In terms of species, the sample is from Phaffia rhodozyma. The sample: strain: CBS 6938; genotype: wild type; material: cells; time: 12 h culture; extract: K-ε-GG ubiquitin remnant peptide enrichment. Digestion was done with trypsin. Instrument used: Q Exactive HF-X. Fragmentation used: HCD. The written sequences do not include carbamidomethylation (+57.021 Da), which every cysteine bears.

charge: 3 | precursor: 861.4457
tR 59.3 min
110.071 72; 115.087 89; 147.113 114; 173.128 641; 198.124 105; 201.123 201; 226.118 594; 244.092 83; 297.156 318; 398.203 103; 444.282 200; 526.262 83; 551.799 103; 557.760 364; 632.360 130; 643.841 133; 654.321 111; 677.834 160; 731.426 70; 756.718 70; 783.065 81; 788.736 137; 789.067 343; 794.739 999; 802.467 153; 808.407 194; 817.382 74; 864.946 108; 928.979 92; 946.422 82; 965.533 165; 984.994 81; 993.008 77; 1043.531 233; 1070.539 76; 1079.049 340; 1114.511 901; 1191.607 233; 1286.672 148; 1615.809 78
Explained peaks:
147.11	y(1) +K
444.28	y(4) +PTV
632.36	y(6) +TS
731.43	y(7) +V
802.47	y(8) +A
965.53	y(9) +Y
551.80	y(10)++ +H
1286.67	y(12) +PS
643.84	y(12)++
1615.81	y(15) +TNN
808.41	y(15)++
864.95	y(16)++ +I
928.98	y(17)++ +Q
993.01	y(18)++ +Q
1043.53	y(19)++ +T
1079.05	y(20)++ +A
1191.61	y(22)++ +PQ
794.74	y(22)+++
201.12	b(2) +TV
1070.54	y(20)-NH3++
173.13	a(2)
198.12	int PQ-CO
226.12	int PQ
297.16	int PQA
398.20	int PQAT
526.26	int PQATQ
654.32	int PQATQQ
110.07	immonium H
Suggested sequence: TVPQATQQITNNPSHYAVTSPTVK
Certainty: 99%
Calculated mass: 2581.3136 Da
Error: +0.6 ppm
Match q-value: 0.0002
From protein: Uncharacterized protein (A0A0F7SSD1)
Taxon: Phaffia rhodozyma